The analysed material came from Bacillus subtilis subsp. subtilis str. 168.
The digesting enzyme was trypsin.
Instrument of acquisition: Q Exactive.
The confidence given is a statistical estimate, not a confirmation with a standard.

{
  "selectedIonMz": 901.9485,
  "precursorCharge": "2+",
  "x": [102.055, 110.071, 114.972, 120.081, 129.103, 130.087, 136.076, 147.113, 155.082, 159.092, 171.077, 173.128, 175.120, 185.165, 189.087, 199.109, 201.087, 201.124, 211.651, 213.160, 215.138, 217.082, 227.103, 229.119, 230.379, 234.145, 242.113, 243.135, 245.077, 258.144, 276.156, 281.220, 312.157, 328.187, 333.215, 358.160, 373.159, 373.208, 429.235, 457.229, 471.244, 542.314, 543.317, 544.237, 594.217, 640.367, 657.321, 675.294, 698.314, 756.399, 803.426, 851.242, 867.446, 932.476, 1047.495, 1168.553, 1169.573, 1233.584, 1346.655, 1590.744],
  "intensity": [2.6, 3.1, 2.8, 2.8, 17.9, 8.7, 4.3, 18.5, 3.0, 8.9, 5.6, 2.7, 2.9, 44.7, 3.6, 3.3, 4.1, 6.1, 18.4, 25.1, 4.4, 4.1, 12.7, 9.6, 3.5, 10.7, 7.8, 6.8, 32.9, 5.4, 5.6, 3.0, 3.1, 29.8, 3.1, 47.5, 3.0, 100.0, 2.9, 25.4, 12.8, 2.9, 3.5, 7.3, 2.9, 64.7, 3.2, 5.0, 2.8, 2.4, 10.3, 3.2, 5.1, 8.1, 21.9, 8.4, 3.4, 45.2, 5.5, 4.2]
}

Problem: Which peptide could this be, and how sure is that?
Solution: VLDELWDEYPGLPEK 0.99

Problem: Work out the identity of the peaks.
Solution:
* 147.113 = y1
* 276.156 = y2
* 373.208 = y3
* 543.317 = y5
* 640.367 = y6
* 803.426 = y7
* 932.476 = y8
* 1047.495 = y9
* 1233.584 = y10
* 1346.655 = y11
* 1590.744 = y13
* 213.160 = b2
* 328.187 = b3
* 457.229 = b4
* 756.399 = b6
* 129.103 = y1-H2O
* 130.087 = y1-NH3
* 258.144 = y2-H2O
* 185.165 = a2
* 429.235 = a4
* 155.082 = PG internal
* 199.109 = PE-CO internal
* 201.124 = LD-CO internal
* 215.138 = EL-CO internal
* 217.082 = DE-CO internal
* 227.103 = PE internal
* 229.119 = LD internal
* 243.135 = EL internal
* 245.077 = DE internal
* 358.160 = LDE internal
* 471.244 = LDEL internal
* 544.237 = DELW internal
* 594.217 = WDEY internal
* 102.055 = Imm-E
* 136.076 = Imm-Y
* 159.092 = Imm-W

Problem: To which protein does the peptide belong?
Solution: Putative ATP-binding protein YdiF (ydiF, O05519), residues 408 to 422.

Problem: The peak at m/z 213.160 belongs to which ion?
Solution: The peak at m/z 213.160 is the ion b2, which here means the first 2 residues (VL), charge 1+.

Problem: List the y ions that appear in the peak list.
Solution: y1, y2, y3, y5, y6, y7, y8, y9, y10, y11 and y13.

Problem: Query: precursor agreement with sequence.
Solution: The error is +2.8 ppm, given a calculated m/z of 901.9460.